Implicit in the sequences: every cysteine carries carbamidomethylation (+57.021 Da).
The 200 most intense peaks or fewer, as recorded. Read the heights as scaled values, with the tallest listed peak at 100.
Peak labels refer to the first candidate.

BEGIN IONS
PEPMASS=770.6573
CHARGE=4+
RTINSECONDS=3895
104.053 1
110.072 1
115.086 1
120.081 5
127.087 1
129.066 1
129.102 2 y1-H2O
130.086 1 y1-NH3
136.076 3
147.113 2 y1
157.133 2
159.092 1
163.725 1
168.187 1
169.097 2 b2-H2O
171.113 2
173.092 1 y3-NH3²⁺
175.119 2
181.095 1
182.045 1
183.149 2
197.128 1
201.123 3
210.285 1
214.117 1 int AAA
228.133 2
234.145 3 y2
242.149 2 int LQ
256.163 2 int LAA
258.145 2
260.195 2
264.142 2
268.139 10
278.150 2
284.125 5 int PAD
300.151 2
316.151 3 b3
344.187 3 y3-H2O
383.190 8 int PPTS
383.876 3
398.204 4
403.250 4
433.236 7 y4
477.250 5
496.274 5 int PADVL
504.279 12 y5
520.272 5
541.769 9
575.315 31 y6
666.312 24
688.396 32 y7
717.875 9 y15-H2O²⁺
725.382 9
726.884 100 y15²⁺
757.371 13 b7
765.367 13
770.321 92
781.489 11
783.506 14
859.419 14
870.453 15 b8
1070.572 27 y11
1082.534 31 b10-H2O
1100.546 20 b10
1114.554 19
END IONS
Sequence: VSELQEALTELIVSDPPTSPADVLAAAQSK 90%
PTMs: none
Theoretical neutral mass: 3078.5972 Da
Mass error: +0.9 ppm
Intensity explained: 55%
Bond coverage: 12 of 29
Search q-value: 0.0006
Stretches of unproven order: V1-E3, L4-A7, T9-E10, L11-D15, P16-S19, P20-V23, A27-Q28

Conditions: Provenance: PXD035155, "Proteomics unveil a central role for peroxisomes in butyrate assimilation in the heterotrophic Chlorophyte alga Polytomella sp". The sample originates from Polytomella sp. SAG 198.80. Experimental condition: strain: SAG 198.80; material: cells; medium: HBP medium with butyrate (1 gC/L); time: exponential growth phase. Protease used: trypsin. Tandem mass spectra were obtained on Q Exactive HF.